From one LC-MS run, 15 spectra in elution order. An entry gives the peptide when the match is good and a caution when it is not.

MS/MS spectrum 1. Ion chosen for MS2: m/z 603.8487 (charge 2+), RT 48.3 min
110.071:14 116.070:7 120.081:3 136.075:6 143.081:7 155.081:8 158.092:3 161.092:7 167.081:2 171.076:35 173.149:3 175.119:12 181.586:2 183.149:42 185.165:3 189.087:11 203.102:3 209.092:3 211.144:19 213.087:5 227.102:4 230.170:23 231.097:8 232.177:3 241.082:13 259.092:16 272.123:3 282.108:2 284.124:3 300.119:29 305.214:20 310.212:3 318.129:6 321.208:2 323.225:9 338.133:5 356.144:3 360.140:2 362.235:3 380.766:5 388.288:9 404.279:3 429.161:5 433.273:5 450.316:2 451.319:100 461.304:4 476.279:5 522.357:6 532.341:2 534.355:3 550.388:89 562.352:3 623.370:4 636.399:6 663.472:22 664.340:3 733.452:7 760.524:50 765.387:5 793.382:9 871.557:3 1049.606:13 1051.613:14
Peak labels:
451.319	y1
550.388	y2
663.472	y3
760.524	y4
380.766	y4^2
189.087	b2
318.129	b3
871.557	y5-18
171.076	b2-18
300.119	b3-18
429.161	b4-18
161.092	a2
183.149	int PI-28
203.102	int TE-28
209.092	int EP-18
211.144	int PI
213.087	int TE-18
227.102	int EP
231.097	int TE
241.082	int EE-18
259.092	int EE
310.212	int PIV
338.133	int EEP-18
356.144	int EEP
360.140	int TEE
305.214	intact tag
Best hit: STEEPIVK[TMTpro] (very strong, 99%)

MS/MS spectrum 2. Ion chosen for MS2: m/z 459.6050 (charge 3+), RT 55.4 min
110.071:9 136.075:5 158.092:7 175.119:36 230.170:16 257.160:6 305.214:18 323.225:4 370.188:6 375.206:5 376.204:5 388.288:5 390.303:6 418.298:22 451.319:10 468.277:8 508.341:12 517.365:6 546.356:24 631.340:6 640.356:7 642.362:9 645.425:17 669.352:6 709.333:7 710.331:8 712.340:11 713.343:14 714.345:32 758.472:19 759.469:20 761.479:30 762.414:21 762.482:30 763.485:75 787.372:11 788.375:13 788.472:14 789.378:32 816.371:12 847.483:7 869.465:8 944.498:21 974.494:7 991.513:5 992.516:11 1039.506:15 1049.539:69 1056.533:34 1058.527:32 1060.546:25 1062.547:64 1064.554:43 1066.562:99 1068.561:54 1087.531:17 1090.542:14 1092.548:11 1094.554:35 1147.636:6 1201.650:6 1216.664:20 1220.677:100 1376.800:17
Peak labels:
451.319	y1
508.341	y2
418.298	b1
517.365	b2
869.465	b5
390.303	a1
1376.800	precursor
305.214	intact tag
Best hit: [TMTpro]-LVSQDGK[TMTpro] plus a sodium ion in place of a proton (+21.982 Da), site not determined (weak, 40%)

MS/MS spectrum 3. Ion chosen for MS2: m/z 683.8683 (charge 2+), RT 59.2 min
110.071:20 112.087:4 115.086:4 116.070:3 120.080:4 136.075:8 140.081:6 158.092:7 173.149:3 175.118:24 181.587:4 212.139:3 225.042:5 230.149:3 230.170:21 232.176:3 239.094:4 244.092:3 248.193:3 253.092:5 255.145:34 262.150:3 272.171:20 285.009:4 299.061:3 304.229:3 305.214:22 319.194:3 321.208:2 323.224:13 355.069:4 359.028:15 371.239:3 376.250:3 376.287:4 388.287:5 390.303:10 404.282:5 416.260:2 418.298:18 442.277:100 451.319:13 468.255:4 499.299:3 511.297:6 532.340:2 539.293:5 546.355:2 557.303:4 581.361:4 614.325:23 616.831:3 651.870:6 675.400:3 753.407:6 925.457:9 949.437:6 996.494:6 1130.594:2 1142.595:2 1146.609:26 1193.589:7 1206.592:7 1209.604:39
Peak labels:
175.118	y1
272.171	y2
371.239	y3
442.277	y4
557.303	y5
614.325	y6
949.437	y9
418.298	b1
581.361	b2
753.407	b4
925.457	b6
996.494	b7
158.092	y1-17
255.145	y2-17
390.303	a1
244.092	int GN[Deamidated]A
112.087	immonium R-17
136.075	immonium Y
305.214	intact tag
Best hit: [TMTpro]-IYGDGN[Deamidated]AVPR (very strong, 99%)

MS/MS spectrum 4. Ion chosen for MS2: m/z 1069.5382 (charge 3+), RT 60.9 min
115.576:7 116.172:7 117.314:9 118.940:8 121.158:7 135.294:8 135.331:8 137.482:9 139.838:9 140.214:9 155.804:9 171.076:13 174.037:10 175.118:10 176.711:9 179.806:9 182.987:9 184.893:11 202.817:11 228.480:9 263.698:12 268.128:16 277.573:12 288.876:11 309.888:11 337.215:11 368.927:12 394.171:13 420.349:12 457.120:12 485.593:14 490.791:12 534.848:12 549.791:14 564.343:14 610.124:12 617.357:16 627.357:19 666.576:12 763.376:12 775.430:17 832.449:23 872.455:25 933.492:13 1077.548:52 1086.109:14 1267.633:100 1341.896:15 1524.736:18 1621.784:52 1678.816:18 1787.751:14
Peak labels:
175.118	y1
627.357	y6
872.455	y9
1267.633	y13
1524.736	y16
1621.784	y17
1678.816	y18
617.357	b4
775.430	b6
832.449	b7
933.492	b8
1077.548	b10
171.076	int P[Oxidation]G
268.128	int GPP[Oxidation]
Best hit: [TMTpro]-GPTGSAGTSGPP[Oxidation]GLAGPP[Oxidation]GSP[Oxidation]GPQGSTGPQGIR (very weak, 35%)

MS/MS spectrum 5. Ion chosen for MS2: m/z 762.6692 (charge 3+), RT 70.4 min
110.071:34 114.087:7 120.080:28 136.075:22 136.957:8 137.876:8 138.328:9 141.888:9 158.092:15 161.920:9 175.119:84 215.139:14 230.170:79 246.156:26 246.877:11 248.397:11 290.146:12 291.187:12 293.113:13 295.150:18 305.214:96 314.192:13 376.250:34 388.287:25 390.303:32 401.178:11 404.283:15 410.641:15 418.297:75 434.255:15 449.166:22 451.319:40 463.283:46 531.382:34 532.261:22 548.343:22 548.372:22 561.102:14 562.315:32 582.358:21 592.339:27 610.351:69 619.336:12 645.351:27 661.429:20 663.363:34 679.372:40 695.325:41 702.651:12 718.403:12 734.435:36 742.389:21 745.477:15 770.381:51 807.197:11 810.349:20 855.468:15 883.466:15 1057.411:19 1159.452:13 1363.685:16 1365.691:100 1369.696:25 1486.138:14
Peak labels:
175.119	y1
532.261	y4
695.325	y5
810.349	y6
1057.411	y8
376.250	b1
463.283	b2
610.351	b3
770.381	b4
883.466	b5
158.092	y1-17
295.150	y2-17
592.339	b3-18
582.358	a3
742.389	a4
855.468	a5
110.071	immonium H
120.080	immonium F
136.075	immonium Y
305.214	intact tag
Best hit: [TMTpro]-ASFC[Carbamidomethyl]LEDTSC[Carbamidomethyl]DYGYHR isolated at M+1 (very strong, 99%)

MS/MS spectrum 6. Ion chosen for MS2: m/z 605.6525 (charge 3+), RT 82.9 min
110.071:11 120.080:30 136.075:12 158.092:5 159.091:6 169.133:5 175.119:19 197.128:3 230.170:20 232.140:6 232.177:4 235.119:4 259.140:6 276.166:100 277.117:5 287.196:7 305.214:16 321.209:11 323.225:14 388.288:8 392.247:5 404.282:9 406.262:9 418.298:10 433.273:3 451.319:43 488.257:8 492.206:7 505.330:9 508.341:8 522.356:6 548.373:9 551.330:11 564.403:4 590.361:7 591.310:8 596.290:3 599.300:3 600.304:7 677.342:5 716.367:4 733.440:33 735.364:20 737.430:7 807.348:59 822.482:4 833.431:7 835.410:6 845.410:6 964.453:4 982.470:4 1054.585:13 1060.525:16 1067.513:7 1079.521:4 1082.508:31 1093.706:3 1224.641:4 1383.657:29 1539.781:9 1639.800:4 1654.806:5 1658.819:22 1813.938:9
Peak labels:
175.119	y1
276.166	y2
591.310	y5
1082.508	y10
406.262	b1
505.330	b2
733.440	b4
1224.641	b9
1539.781	b12
158.092	y1-17
259.140	y2-17
492.206	int PVTGD[Cation:Na]
305.214	intact tag
Best hit: [TMTpro]-TVLDPVTGDLSDTR with a sodium ion in place of a proton (+21.982 Da) (unlocalised) (weak, 40%)

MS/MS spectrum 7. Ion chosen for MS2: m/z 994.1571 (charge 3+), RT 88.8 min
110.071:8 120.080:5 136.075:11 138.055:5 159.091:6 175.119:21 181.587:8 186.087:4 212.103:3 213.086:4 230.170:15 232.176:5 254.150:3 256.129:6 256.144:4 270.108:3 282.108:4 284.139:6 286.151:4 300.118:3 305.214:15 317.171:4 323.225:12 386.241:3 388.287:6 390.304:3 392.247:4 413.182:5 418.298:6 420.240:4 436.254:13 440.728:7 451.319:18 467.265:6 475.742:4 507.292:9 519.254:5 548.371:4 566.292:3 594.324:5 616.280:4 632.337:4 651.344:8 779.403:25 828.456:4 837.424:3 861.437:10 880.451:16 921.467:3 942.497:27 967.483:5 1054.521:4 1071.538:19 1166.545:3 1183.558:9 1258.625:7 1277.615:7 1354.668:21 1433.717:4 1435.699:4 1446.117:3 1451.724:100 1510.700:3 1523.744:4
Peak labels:
175.119	y1
519.254	y5
632.337	y6
828.456	y8
942.497	y10
1071.538	y11
1354.668	y13
1451.724	y14
436.254	b1
507.292	b2
594.324	b3
651.344	b4
779.403	b5
880.451	b6
967.483	b7
1054.521	b8
1183.558	b9
1433.717	y14-18
1510.700	b13-17
186.087	int GQ
212.103	int GGP
254.150	int GPV
256.144	int PW-28
284.139	int PW
413.182	int PWE
159.091	immonium W
305.214	intact tag
Best hit: [TMTpro]-MASGQTSSETATAPPWEGGPVLSAADR isolated at M+2 (very strong, 99%)

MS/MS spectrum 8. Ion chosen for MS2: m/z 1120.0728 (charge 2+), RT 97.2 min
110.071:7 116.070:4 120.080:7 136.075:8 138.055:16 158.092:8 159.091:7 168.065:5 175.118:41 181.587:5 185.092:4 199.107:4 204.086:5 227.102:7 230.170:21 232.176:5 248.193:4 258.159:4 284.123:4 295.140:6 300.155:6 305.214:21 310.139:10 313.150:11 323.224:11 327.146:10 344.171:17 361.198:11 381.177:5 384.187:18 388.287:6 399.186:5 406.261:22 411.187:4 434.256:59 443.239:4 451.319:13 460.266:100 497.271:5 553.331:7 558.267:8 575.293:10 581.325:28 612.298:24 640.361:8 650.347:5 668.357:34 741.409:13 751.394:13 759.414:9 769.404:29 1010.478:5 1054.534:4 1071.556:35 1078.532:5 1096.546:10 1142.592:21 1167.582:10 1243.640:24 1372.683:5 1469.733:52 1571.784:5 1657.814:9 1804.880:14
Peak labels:
175.118	y1
361.198	y2
460.266	y3
575.293	y4
759.414	y6
1071.556	y9
1142.592	y10
1243.640	y11
1372.683	y12
1469.733	y13
1657.814	y15
1804.880	y16
434.256	b1
581.325	b2
668.357	b3
769.404	b4
1096.546	b7
1167.582	b8
158.092	y1-17
344.171	y2-17
443.239	y3-17
558.267	y4-17
741.409	y6-18
1054.534	y9-17
650.347	b3-18
751.394	b4-18
1078.532	b7-18
406.261	a1
553.331	a2
640.361	a3
185.092	int PS
199.107	int TP
227.102	int PE
295.140	int PSQ-18
300.155	int ALD
313.150	int PSQ
384.187	int APSQ
399.186	int PETA
497.271	int PSQAL
612.298	int PSQALD
120.080	immonium F
159.091	immonium W
305.214	intact tag
Best hit: [TMTpro]-EFSTPETAPSQALDVWR isolated at M+1 (very strong, 99%)

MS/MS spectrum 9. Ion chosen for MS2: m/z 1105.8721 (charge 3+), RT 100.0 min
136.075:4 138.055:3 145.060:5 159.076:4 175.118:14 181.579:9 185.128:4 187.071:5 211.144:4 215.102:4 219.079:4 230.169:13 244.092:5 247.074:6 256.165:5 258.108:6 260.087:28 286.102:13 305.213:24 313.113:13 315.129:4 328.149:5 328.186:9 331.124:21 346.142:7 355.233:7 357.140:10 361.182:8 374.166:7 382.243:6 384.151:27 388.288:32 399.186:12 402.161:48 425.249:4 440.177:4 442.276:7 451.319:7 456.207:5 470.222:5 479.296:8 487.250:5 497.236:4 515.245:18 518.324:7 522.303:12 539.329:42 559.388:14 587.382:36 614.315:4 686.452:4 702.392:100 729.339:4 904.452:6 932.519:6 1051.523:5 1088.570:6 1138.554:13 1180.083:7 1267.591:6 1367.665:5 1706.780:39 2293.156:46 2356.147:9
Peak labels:
175.118	y1
442.276	y4
539.329	y5
702.392	y6
904.452	y8
1051.523	y9
1138.554	y10
1267.591	y11
145.060	b2
260.087	b3
331.124	b4
402.161	b5
515.245	b6
614.315	b7
729.339	b8
425.249	y4-17
522.303	y5-17
313.113	b4-18
384.151	b5-18
497.236	b6-18
374.166	a5
487.250	a6
159.076	int DA-28
185.128	int AI
187.071	int DA
211.144	int PL
215.102	int VD
219.079	int DM-28
244.092	int GDA
247.074	int DM
256.165	int AAI
258.108	int DAA
315.129	int GDAA
328.186	int IVD
346.142	int VDM
355.233	int AAIV
587.382	int GK[TMTpro]P
136.075	immonium Y
305.213	intact tag
Best hit: SGDAAIVDMVP[Oxidation]GK[TMTpro]PMC[Carbamidomethyl]VESFSDYPPLGR (weak, 50%) / SGDAAIVDMVPGK[TMTpro]PM[Oxidation]C[Carbamidomethyl]VESFSDYPPLGR (very weak, 30%) / SGDAAIVDM[Oxidation]VPGK[TMTpro]PMC[Carbamidomethyl]VESFSDYPPLGR (very weak, 15%)

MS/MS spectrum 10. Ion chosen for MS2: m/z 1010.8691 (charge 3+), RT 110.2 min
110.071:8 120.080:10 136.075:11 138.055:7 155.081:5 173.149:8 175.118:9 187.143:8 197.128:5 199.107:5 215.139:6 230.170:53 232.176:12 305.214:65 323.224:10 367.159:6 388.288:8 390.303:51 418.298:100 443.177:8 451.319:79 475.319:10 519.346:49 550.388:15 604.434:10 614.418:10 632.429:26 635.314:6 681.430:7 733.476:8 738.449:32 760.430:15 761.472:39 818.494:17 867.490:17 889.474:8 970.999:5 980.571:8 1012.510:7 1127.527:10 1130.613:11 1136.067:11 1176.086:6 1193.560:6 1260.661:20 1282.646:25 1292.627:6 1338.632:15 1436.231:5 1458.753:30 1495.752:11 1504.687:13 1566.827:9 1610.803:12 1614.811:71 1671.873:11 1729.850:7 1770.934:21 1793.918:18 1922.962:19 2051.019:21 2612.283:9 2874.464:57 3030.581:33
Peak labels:
451.319	y1
550.388	y2
681.430	y3
738.449	y4
867.490	y5
980.571	y6
1458.753	y10
1671.873	y12
1770.934	y13
418.298	b1
519.346	b2
632.429	b3
761.472	b4
818.494	b5
1260.661	b9
1922.962	b15
2051.019	b16
614.418	b3-18
390.303	a1
604.434	a3
733.476	a4
3030.581	precursor
155.081	int GP
187.143	int TL-28
197.128	int TL-18
199.107	int PT
215.139	int TL
443.177	int PTED
305.214	intact tag
Best hit: [TMTpro]-ITLEGPTEDVNVAQEQIEGMVK[TMTpro] with a sodium ion in place of a proton (+21.982 Da); the site is not settled (strong, 90%)

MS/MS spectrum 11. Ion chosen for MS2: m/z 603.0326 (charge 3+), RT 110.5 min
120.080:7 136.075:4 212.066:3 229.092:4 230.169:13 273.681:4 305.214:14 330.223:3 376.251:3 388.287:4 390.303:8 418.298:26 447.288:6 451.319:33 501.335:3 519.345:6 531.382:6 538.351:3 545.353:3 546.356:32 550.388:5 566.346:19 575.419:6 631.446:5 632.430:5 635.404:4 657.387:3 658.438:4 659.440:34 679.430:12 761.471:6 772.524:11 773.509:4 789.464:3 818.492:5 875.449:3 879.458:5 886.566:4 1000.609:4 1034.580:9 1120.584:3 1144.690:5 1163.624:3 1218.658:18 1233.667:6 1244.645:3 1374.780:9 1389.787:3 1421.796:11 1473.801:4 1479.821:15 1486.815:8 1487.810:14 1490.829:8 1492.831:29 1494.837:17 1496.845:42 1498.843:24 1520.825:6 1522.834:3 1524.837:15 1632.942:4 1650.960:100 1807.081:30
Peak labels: none made
Best hit: not identified

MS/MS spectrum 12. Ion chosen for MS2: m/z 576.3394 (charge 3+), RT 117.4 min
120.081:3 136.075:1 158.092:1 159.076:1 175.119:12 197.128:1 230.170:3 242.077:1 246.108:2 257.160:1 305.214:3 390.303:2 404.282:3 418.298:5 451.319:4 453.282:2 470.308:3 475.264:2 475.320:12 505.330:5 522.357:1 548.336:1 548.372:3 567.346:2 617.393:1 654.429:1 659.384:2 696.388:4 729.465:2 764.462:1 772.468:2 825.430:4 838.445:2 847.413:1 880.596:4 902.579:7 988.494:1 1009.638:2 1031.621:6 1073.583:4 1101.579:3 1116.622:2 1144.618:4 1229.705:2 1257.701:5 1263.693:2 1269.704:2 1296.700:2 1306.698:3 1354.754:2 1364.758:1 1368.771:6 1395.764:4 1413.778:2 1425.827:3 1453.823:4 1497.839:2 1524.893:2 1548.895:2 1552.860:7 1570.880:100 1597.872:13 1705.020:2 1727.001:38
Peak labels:
175.119	y1
470.308	y4
654.429	y6
880.596	y8
1031.621	y9
404.282	b1
567.346	b2
696.388	b3
847.413	b4
1073.583	b6
1144.618	b7
1257.701	b8
1354.754	b9
1453.823	b10
158.092	y1-17
257.160	y2-17
453.282	y4-17
1306.698	y11-17
1116.622	a7
1229.705	a8
1425.827	a10
1727.001	precursor
136.075	immonium Y
305.214	intact tag
Best hit: [TMTpro]-VYEELLAIPVVR plus a sodium ion in place of a proton (+21.982 Da), site not determined (strong, 90%)

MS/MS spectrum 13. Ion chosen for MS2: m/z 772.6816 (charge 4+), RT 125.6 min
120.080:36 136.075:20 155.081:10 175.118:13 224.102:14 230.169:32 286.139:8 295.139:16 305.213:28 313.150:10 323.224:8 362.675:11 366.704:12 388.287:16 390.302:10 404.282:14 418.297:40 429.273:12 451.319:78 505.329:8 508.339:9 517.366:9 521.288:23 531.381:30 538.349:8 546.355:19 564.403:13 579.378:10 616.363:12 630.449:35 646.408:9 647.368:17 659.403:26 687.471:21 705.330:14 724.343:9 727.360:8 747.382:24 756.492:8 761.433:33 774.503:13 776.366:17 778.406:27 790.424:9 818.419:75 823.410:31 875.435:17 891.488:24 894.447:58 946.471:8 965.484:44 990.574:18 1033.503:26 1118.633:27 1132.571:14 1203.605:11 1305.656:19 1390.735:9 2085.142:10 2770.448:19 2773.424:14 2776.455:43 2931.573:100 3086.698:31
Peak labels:
451.319	y1
579.378	y2
1305.656	y8
2085.142	y12
418.297	b1
517.366	b2
646.408	b3
761.433	b4
390.302	a1
120.080	immonium F
136.075	immonium Y
305.213	intact tag
Best hit: [TMTpro]-LVEDLESFLK[TMTpro]PYSVEEQK[TMTpro] with a sodium ion in place of a proton (+21.982 Da); the site is not settled (weak, 40%)

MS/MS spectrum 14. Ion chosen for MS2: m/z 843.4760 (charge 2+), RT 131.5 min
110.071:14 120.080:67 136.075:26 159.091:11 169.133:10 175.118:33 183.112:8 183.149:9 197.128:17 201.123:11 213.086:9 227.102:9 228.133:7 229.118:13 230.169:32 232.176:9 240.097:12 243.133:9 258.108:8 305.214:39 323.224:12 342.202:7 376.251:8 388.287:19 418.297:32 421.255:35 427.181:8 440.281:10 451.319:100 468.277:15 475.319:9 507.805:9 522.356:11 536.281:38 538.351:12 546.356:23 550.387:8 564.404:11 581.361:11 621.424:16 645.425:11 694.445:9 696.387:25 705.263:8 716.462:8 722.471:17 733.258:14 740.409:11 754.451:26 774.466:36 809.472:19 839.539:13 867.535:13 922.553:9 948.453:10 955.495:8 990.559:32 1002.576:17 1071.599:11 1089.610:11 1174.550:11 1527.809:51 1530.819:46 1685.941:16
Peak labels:
175.118	y1
421.255	y3
536.281	y4
990.559	y8
468.277	b1
581.361	b2
696.387	b3
809.472	b4
922.553	b5
440.281	a1
1685.941	precursor
342.202	int LDL
120.080	immonium F
136.075	immonium Y
305.214	intact tag
Best hit: [TMTpro]-YLDLILN[Deamidated]DFVR (very strong, 99%)

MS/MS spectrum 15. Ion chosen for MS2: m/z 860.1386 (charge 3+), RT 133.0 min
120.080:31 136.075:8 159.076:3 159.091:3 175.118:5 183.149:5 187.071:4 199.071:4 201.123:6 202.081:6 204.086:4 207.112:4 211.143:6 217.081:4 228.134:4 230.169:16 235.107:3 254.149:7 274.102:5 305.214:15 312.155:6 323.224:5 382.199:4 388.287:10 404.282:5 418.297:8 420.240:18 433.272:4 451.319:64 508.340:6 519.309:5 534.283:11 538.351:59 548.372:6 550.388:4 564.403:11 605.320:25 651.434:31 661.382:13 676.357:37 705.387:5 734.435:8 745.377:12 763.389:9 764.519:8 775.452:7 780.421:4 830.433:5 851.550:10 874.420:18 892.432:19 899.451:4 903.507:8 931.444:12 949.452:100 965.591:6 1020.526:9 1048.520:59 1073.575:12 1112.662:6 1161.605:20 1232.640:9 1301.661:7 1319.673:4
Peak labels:
451.319	y1
538.351	y2
651.434	y3
764.519	y4
851.550	y5
965.591	y6
1112.662	y7
420.240	b1
534.283	b2
605.320	b3
676.357	b4
763.389	b5
892.432	b6
949.452	b7
1048.520	b8
1161.605	b9
1232.640	b10
1319.673	b11
745.377	b5-18
874.420	b6-18
931.444	b7-18
1301.661	b11-18
1020.526	a8
159.076	int AS
187.071	int EG
199.071	int SE-18
201.123	int SL
202.081	int NS
207.112	int SF-28
217.081	int SE
235.107	int SF
274.102	int SEG
120.080	immonium F
305.214	intact tag
Best hit: [TMTpro]-N[Deamidated]NAASEGVLASFFNSLLSK[TMTpro] (very strong, 98%)

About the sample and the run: The sample analysed here came from Mus musculus. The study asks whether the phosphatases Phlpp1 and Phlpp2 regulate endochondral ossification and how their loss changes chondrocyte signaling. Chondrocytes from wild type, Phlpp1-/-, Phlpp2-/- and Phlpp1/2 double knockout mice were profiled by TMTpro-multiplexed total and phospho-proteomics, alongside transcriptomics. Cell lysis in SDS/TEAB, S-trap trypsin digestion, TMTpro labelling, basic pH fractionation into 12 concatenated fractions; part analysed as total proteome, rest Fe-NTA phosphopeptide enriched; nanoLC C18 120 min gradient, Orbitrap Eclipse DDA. The sample: material: chondrocytes; extract: total protein (unenriched); fraction: 09. Digestion enzyme: trypsin.